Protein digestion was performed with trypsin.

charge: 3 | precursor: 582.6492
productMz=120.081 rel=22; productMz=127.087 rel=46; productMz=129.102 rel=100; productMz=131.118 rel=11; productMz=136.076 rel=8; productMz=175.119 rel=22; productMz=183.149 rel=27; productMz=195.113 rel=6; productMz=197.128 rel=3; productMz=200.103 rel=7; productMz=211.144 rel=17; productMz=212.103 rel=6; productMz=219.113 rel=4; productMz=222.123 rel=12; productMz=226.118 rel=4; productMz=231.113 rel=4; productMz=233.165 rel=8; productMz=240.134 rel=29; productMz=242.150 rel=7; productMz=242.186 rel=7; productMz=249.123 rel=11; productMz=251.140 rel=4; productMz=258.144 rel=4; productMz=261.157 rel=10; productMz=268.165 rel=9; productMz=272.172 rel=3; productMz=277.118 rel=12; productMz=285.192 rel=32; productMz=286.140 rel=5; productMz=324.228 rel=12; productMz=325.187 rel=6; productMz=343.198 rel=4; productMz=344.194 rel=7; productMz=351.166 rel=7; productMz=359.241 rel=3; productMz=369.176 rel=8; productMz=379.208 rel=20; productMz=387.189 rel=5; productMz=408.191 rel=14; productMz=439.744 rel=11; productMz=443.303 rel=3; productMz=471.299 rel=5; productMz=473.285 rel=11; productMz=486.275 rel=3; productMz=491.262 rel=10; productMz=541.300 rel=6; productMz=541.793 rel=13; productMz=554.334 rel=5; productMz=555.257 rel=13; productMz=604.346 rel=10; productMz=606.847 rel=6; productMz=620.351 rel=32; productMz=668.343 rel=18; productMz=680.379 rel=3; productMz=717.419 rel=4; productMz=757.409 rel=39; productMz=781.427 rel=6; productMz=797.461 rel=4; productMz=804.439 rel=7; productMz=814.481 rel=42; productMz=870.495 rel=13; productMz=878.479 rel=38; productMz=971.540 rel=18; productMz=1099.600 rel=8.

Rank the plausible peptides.
EKEFLQTIHFNALR
Confidence: confident, 99%

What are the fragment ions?
- 120.08: imm F
- 175.12: y1
- 240.13: b2-18
- 258.14: b2
- 325.19: int LQT-18
- 343.20: int LQT
- 359.24: y3
- 369.18: b3-18
- 379.21: y6^2
- 387.19: b3
- 473.29: y4
- 486.28: y8^2
- 541.30: y9-18^2
- 541.79: y9-17^2
- 606.85: y10^2
- 620.35: y5
- 680.38: y11^2
- 757.41: y6
- 870.50: y7
- 971.54: y8
- 1099.60: y9

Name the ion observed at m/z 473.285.
Ion y4 is the peak at m/z 473.285: the last 4 residues (NALR), charge 1+.

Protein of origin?
Bifunctional 3'-phosphoadenosine 5'-phosphosulfate synthase (PTSG_04127, F2U6N6, Salpingoeca rosetta), residues 264 to 277.

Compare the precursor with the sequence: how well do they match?
The computed m/z is 582.6493; the error is therefore -0.2 ppm.

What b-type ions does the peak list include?
b2 and b3.